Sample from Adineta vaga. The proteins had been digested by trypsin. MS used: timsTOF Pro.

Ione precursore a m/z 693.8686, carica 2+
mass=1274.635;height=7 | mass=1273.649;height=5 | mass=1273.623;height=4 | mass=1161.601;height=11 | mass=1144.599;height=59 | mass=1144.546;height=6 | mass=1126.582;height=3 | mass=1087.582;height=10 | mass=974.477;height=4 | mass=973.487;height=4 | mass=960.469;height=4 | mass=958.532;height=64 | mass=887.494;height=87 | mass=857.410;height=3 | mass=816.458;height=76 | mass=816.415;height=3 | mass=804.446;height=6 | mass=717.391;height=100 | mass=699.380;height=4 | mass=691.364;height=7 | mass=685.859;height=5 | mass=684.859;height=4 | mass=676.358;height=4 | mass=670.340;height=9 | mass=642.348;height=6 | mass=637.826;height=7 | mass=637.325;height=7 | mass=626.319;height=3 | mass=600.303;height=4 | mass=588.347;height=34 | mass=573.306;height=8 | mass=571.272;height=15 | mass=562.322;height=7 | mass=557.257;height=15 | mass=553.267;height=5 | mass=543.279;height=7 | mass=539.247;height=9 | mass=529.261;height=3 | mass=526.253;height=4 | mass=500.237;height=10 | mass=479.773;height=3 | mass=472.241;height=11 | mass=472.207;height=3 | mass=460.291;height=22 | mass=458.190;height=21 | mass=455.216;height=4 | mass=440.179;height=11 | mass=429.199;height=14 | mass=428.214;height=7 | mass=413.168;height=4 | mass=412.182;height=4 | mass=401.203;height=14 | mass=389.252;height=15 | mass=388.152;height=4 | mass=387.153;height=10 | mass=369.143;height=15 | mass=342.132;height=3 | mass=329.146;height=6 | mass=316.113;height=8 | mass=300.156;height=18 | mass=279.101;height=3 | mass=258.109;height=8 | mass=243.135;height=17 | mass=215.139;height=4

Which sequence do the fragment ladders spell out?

A precursor at m/z 693.8686 with charge 2+ means a neutral mass of 1385.723 Da.

y series read C-terminus first; origin at water plus a proton (19.018):
y? 389.252: +370.234 = a gap, not read here
y? 460.291: +71.039 = A
y? 588.347: +128.056 = Q
y? 717.391: +129.044 = E
y? 816.458: +99.067 = V
y? 887.494: +71.036 = A
y? 958.532: +71.038 = A
y? 1087.582: +129.050 = E
y? 1144.599: +57.017 = G
y? 1273.649: +129.050 = E
Between the last y ion and the whole peptide (MH+): 113.08 = L/I

From the N-terminus, the b series, with one proton (1.007) as its origin:
b2 243.135: +242.128 = a gap consistent with E + L/I, or K + N
b3 300.156: +57.021 = G
b4 429.199: +129.043 = E
b5 500.237: +71.038 = A
b6 571.272: +71.035 = A
b7 670.340: +99.068 = V

Combined: LEGEAAVEQA(370.234 Da). These steps give only the mass of each gap. Mass does not tell L from I, so L stands for either.

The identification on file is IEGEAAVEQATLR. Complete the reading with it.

TLR accounts for the 370.234 gap (calc. 370.233).
Peptide mass: 1385.715 Da (calculated).

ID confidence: firm, 99%
Labelled peaks: 215.139 is a2; 243.135 is b2; 258.109 is EQ internal; 300.156 is b3; 316.113 is EGE internal; 329.146 is EQA internal; 387.153 is EGEA internal; 389.252 is y3; 401.203 is a4; 428.214 is AVEQ internal; 429.199 is b4; 460.291 is y4; 472.241 is a5; 479.773 is y9++; 500.237 is b5; 543.279 is a6; 553.267 is b6-H2O; 571.272 is b6; 588.347 is y5; 637.325 is y12++; 637.826 is y12++ M+1; 642.348 is a7; 670.340 is b7; 684.859 is precursor-H2O++; 699.380 is y6-H2O; 717.391 is y6; 816.458 is y7; 887.494 is y8; 958.532 is y9; 1087.582 is y10; 1126.582 is y11-H2O; 1144.599 is y11; 1273.649 is y12